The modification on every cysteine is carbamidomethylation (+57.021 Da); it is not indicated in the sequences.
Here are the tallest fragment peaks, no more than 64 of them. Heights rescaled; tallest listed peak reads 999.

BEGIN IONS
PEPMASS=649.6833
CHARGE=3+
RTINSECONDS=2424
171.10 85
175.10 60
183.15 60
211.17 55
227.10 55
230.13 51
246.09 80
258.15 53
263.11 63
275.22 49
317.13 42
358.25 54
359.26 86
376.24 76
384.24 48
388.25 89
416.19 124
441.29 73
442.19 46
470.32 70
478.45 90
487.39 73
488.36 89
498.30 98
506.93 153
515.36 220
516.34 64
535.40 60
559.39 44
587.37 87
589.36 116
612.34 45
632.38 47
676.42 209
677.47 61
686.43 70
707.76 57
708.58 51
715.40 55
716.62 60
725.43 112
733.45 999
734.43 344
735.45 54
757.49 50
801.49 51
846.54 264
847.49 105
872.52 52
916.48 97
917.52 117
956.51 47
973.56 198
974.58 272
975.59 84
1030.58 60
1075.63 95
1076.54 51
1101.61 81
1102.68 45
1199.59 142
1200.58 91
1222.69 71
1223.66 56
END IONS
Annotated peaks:
- 175.10: y1
- 246.09: y2
- 359.26: y3
- 488.36: y4
- 589.36: y5
- 676.42: y6
- 733.45: y7
- 846.54: y8
- 917.52: y9
- 974.58: y10
- 1075.63: y11
- 1222.69: y12
- 171.10: b2
- 416.19: b4
- 515.36: b5
- 612.34: b6
- 725.43: b7
- 872.52: b8
- 973.56: b9
- 1030.58: b10
- 1101.61: b11
- 470.32: y4-H2O
- 715.40: y7-H2O
- 757.49: y15-H2O²⁺
- 498.30: b5-NH3
- 478.45: b9-H2O²⁺
- 506.93: b10-H2O²⁺
- 388.25: a4
- 516.34: b5 isotope
- 677.47: y6 isotope
- 734.43: y7 isotope
- 847.49: y8 isotope
- 975.59: y10 isotope
- 1076.54: y11 isotope
- 1102.68: b11 isotope
- 1223.66: y12 isotope
Possible sequences:
* VAMNVPIFTGALGSTEIAR (99%)
Mass error: -0.8 ppm
Intensity explained: 73%
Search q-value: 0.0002

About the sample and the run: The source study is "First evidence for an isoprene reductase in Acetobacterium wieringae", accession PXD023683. Experimental condition: organism: enrichment culture (Acetobacterium wieringae and Comamonas sp.); material: cells; medium: H2/bicarbonate minimal medium; treatment: isoprene; time: 10 days. Digested with trypsin. Instrument: Orbitrap Fusion Lumos; fragmentation: HCD. Fragment masses are of low resolution, good to about 0.5 m/z.